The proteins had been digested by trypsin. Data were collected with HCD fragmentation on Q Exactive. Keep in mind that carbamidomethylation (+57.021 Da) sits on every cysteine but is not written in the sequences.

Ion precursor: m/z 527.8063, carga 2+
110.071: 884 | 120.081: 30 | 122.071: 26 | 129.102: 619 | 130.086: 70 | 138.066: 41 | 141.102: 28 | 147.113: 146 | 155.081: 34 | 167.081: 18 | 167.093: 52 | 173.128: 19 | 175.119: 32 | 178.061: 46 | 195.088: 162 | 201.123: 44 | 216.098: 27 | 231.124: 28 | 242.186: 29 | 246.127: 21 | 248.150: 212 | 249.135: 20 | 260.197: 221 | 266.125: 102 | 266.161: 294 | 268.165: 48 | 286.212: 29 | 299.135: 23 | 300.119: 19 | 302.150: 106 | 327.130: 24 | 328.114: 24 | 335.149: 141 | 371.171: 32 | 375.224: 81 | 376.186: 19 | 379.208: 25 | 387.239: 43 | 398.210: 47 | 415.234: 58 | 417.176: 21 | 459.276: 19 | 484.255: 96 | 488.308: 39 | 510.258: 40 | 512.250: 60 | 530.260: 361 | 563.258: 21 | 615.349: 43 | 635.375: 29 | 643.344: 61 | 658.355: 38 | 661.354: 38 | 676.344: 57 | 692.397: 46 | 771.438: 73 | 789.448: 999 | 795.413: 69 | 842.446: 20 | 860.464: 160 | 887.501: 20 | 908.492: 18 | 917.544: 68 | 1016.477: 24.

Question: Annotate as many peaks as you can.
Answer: 147.113 = y1 +K, 260.197 = y2 +L, 375.224 = y3 +D, 488.308 = y4 +L, 635.375 = y5 +F, 692.397 = y6 +G, 789.448 = y7 +P, 917.544 = y8 +K, 459.276 = y8²⁺, 266.161 = b2 +HK, 795.413 = b7, 398.210 = b7²⁺, 908.492 = b8 +L, 129.102 = y1-H2O, 130.086 = y1-NH3, 242.186 = y2-H2O, 771.438 = y7-H2O, 248.150 = b2-H2O, 249.135 = b2-NH3, 155.081 = int(PG), 302.150 = int(PGF), 376.186 = int(FLD), 415.234 = int(PGFL), 530.260 = int(PGFLD), 643.344 = int(PGFLDL), 110.071 = imm H, 120.081 = imm F

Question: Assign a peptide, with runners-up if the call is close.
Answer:
  HKPGFLDLK | 0.99

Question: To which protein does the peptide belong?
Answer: Talin-2 (TLN2, Q9Y4G6), residues 257 to 265.

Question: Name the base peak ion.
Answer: The peak at m/z 789.448 is the ion y7, which here means the last 7 residues (PGFLDLK), charge 1+.